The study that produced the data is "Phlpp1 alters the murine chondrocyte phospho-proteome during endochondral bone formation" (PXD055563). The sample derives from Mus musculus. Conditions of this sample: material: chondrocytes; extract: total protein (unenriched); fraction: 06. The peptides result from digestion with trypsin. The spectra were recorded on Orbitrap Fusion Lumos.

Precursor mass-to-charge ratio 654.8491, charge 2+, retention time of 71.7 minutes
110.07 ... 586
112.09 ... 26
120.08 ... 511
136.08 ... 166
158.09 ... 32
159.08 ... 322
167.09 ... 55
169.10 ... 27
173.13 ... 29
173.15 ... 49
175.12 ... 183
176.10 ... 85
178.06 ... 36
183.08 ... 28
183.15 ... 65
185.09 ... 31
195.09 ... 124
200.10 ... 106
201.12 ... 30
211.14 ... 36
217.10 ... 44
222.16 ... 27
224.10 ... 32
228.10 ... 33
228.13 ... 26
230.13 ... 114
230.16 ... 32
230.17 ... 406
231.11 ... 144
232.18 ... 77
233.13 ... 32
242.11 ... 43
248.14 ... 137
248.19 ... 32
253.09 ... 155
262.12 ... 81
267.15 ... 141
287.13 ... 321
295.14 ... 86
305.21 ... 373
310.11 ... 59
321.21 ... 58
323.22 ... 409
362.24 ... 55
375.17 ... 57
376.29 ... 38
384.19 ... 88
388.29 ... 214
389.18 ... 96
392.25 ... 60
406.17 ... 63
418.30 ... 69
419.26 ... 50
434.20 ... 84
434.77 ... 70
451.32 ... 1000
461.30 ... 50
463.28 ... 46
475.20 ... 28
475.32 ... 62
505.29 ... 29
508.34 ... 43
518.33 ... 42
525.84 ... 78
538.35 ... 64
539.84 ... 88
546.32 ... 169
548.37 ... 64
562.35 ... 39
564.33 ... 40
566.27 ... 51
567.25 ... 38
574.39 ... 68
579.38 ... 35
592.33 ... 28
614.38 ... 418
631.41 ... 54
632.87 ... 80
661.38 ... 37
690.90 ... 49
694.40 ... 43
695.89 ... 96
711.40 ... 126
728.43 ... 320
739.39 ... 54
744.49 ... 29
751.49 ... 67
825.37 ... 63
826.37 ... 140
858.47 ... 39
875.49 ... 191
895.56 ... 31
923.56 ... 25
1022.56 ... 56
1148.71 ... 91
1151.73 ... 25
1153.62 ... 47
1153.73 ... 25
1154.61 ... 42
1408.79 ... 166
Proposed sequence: SAQFFNYK[+304.2071]
Probability correct: 0.99
Molecular formula: C56[13C]7H90N12[15N]2O16
Theoretical neutral mass: 1307.6835 Da
Error: +0.1 ppm
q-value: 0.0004
Observed mass: 1307.684 Da
Stretches of unproven order: S1-A2
Peak assignments: F immonium 120.08 | Y immonium 136.08 | b2 159.08 | b3 287.13 | whole tag 305.21 | b4 434.20 | y1 451.32 | y2 614.38 | y3-17 711.40 | y3 728.43 | y4-17 858.47 | y4 875.49 | y5 1022.56